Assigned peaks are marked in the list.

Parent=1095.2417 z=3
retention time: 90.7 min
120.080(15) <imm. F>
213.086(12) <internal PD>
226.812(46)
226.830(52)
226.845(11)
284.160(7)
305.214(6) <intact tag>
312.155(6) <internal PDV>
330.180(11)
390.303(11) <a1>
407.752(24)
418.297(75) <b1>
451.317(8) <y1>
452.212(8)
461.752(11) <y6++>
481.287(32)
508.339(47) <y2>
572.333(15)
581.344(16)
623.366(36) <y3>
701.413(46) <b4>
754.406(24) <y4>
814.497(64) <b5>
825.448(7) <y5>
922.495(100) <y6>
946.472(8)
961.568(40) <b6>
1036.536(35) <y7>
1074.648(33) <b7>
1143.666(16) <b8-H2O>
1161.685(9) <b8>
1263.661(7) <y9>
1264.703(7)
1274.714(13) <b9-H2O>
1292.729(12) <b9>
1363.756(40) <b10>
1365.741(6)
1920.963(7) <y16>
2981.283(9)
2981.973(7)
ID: [+304.2071]-LPGELFISMAPDVGTSTNLNPAMDGK[+304.2071] 99%
Modifications: a TMTpro tag on the N-terminus and a TMTpro tag on K26
Formula: C132[13C]14H237N31[15N]4O45S2
Share of listed intensity explained: 72%
Cleavages seen: 16 of 25
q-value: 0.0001
Species: Bdellovibrio bacteriovorus
Residues whose order the peaks leave open: P2-E4, P11-T17, N18-L19

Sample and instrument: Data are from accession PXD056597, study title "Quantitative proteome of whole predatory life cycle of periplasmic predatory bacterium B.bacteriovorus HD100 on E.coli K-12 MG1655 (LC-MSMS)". The sample analysed here came from Bdellovibrio bacteriovorus HD100. The sample: strain: HD100 and K-12 MG1655; material: cell pellet; genotype: wild type; medium: Ca/HEPES buffer. The peptides result from digestion with trypsin. Acquired on Orbitrap Fusion Lumos.